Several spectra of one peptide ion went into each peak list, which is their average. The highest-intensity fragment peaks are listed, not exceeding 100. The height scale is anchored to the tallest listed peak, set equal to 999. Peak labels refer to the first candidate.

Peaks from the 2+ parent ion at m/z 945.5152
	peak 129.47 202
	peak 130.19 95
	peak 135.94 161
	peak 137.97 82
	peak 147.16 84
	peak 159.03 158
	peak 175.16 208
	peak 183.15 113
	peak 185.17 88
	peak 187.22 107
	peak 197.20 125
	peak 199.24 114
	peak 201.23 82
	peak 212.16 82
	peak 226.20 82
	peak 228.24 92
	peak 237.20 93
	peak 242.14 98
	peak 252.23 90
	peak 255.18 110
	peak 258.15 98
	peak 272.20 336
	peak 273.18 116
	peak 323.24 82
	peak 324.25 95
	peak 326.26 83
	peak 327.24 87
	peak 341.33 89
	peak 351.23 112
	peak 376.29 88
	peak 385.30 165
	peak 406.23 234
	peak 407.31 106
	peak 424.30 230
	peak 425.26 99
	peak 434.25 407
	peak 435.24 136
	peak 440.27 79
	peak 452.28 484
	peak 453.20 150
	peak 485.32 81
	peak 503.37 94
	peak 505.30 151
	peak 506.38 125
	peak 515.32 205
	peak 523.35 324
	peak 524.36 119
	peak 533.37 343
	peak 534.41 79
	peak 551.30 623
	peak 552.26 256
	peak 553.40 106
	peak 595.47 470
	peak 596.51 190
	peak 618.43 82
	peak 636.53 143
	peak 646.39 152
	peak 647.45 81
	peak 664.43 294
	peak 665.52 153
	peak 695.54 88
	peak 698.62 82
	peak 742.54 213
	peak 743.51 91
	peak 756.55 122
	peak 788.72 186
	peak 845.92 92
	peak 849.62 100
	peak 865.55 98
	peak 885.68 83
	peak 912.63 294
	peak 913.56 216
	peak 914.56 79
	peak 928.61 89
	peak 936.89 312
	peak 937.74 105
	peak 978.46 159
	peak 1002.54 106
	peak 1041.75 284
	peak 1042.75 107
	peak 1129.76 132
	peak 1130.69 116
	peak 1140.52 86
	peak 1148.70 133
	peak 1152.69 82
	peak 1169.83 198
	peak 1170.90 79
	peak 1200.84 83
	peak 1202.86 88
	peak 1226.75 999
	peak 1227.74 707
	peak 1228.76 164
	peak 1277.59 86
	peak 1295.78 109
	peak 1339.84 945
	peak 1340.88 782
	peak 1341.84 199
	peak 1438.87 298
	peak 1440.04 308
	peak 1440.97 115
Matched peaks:
y11 1226.75
y12 1339.84
y12 M+1 1340.88
y11 M+1 1227.74
b6 551.30
b5 452.28
y5 595.47
b5-H2O 434.25
b6-H2O 533.37
y2 272.20
a6 523.35
precursor-H2O++ 936.89
y13 M+1 1440.04
y13 1438.87
y8 912.63
b7 664.43
y9 1041.75
b6 M+1 552.26
a5 424.30
y8 M+1 913.56
y6 742.54
y1 175.16
y10 1169.83
y5 M+1 596.51
y14++ 788.72
y3 385.30
b10 978.46
b7 M+1 665.52
b7-H2O 646.39
b5 M+1 453.20
b5-H2O M+1 435.24
b12 1148.70
b2-H2O 183.15
y2-NH3 255.18
b13 1295.78
y9 M+1 1042.75
b9 or b17-H2O++ 849.62
b3 258.15
y6 M+1 743.51
b13-H2O 1277.59
b2 201.23
y10-NH3 1152.69
b7-H2O M+1 647.45
b6-H2O M+1 534.41
y10 M+1 1170.90
Possible identities: {"EAGGHVIGQEGLFPLLPR": "99%"}
Backbone bonds with an ion: 14 of 17 | Stretches of unproven order: E1-A2, G11-L12, P14-L15

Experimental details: Species of origin: Zea mays. Fragmentation by HCD. Fragment tolerance: 0.5 m/z.